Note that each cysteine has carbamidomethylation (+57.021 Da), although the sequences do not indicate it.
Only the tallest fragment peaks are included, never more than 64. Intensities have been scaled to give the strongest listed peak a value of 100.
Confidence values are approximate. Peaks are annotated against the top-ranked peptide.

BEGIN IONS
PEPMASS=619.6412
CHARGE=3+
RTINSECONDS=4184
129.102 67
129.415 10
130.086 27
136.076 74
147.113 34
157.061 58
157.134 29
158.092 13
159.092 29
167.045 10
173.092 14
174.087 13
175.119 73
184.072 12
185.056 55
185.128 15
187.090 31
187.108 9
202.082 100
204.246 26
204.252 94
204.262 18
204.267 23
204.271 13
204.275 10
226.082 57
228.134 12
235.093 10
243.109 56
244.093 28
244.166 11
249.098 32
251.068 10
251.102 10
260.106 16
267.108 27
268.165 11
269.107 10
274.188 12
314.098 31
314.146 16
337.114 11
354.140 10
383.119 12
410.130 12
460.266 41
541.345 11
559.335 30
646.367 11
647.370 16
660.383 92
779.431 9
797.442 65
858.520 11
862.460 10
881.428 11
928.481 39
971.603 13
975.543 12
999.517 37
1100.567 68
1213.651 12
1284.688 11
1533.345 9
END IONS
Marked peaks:
mz,ion
175.119,y1 +R
274.188,y2 +V
460.266,y3 +W
559.335,y4 +V
660.383,y5 +T
797.442,y6 +H
928.481,y7 +M
999.517,y8 +A
1100.567,y9 +T
1213.651,y10 +L
1284.688,y11 +A
202.082,b2 +SN
158.092,y1-NH3
779.431,y6-H2O
184.072,b2-H2O
185.056,b2-NH3
314.098,b3-NH3
174.087,a2
157.134,internal-AL-CO
173.092,internal-TA
185.128,internal-AL
226.082,internal-NE-H2O
243.109,internal-NQ
244.093,internal-NE
269.107,internal-MH
314.146,internal-NQA
159.092,imm W
Rank 1: SNENQALTAMHTVWVR (very high, 99%)
Modified residues: none
Mass error: +1.0 ppm
Matched intensity: 55%

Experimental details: The protease used was trypsin. Acquisition instrument: Q Exactive.